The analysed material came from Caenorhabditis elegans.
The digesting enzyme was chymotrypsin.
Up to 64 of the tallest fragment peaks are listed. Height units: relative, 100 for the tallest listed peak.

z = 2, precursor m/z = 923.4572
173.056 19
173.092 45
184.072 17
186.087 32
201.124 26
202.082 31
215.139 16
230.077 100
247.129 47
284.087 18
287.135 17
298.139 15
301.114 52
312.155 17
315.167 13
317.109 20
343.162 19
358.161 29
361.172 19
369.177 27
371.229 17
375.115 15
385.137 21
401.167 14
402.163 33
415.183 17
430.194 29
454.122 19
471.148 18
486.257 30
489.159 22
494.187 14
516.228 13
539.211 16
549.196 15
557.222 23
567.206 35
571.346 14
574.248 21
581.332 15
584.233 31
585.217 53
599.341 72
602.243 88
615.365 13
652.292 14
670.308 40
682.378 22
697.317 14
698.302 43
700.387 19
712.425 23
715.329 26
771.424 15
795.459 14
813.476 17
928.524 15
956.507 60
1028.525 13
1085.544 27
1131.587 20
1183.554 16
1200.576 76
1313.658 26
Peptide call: GDDSNLIKIEDITANDL
Conf.: 0.99
Mods: none; Molecular formula: C77H128N20O32; Calculated monoisotopic mass: 1844.9004 Da; Share of listed intensity explained: 54%; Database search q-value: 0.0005; Order not shown by the fragments: G1-D2, D3-S4, K8-I9, T13-A14, D16-L17
Fragment matches:
* 173.06 = b2
* 247.13 = y2
* 287.14 = int. TAN
* 301.11 = int. AND
* 315.17 = int. SNL
* 317.11 = int. DSN
* 343.16 = y3-H2O
* 358.16 = int. IED
* 361.17 = y3
* 371.23 = int. KIE
* 375.12 = b4
* 402.16 = int. TAND
* 415.18 = y4-NH3
* 430.19 = int. DSNL
* 471.15 = b5-H2O
* 486.26 = int. KIED
* 489.16 = b5
* 516.23 = y5-NH3
* 574.25 = a6
* 584.23 = b6-H2O
* 585.22 = b6-NH3
* 602.24 = b6
* 697.32 = b7-H2O
* 698.30 = b7-NH3
* 715.33 = b7
* 956.51 = b9
* 1085.54 = b10
* 1131.59 = y10
* 1183.55 = b11-NH3
* 1200.58 = b11
* 1313.66 = b12